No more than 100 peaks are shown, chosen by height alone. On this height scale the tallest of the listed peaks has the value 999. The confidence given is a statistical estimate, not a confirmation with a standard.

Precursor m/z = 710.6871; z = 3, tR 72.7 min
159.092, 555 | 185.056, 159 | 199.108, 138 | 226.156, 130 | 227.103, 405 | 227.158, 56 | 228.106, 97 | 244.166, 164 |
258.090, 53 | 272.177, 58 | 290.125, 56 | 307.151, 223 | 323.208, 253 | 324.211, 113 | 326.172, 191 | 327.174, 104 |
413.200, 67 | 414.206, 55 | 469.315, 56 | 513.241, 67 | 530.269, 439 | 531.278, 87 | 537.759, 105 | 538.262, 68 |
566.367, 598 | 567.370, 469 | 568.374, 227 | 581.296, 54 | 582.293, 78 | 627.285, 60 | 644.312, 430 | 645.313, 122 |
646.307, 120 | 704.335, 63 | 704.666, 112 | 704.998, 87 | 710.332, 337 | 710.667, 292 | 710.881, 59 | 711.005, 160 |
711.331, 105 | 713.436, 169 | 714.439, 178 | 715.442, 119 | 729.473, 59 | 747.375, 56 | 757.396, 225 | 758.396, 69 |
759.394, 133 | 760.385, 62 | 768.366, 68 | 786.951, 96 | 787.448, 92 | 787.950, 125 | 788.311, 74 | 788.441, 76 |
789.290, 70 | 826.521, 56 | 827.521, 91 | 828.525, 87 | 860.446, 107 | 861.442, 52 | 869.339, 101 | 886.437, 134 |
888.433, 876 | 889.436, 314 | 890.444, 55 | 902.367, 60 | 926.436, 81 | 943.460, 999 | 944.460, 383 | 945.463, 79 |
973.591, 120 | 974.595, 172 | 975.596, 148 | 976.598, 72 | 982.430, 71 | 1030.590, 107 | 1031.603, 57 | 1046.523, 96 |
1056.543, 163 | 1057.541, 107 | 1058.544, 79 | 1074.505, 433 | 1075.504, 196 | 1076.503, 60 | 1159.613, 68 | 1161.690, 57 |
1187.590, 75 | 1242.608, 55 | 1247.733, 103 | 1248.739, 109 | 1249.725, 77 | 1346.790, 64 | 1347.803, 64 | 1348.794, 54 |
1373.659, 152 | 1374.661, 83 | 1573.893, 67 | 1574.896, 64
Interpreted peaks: nothing assigned
Top candidate: no peptide assigned
Observed mass: 2129.039 Da

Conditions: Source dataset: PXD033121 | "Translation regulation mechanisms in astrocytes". Sampled organism(s): Mus musculus. Protease for the digest: trypsin. Note that the data were acquired on Q Exactive HF with HCD fragmentation.